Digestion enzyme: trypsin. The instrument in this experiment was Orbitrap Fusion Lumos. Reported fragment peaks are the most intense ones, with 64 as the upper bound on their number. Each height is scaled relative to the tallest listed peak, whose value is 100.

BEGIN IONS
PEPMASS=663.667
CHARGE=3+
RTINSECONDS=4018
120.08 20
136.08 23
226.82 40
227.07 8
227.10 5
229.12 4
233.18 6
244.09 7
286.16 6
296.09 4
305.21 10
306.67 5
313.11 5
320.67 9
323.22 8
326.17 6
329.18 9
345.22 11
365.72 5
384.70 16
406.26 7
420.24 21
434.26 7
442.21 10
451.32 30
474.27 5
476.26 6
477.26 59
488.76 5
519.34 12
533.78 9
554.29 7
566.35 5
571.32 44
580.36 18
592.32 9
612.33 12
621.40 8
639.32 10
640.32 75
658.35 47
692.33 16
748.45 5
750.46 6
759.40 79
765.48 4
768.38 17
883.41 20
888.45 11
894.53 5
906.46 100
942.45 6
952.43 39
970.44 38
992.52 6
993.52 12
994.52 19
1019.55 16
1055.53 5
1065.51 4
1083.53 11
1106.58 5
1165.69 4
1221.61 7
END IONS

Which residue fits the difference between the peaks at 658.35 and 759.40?
The residue mass of threonine (T) is 101.05, which matches the gap of 101.05.

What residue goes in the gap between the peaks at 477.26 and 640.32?
The match is tyrosine (Y): gap 163.06, residue mass 163.06.

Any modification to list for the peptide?
Yes, it is modified: a TMTpro tag on the N-terminus and deamidation on N1.

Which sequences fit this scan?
{"[+304.2071]-N[+0.9840]GYQDSLFTSPEVAR": "99%"}

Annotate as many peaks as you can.
120.08 immonium F
136.08 immonium Y
227.10 int PE
229.12 int EV
244.09 int QD
286.16 y5++
305.21 intact tag
326.17 int PEV
345.22 y3
420.24 b1
474.27 y4
477.26 b2
554.29 y5-NH3
571.32 y5
612.33 a3
640.32 b3
658.35 y6
759.40 y7
768.38 b4
883.41 b5
888.45 y8-H2O
906.46 y8
942.45 a6
952.43 b6-H2O
970.44 b6
1019.55 y9
1055.53 a7
1065.51 b7-H2O
1083.53 b7
1106.58 y10
1221.61 y11

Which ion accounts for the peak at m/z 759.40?
At m/z 759.40 the ion is y7, which denotes the last 7 residues (TSPEVAR), charge 1+.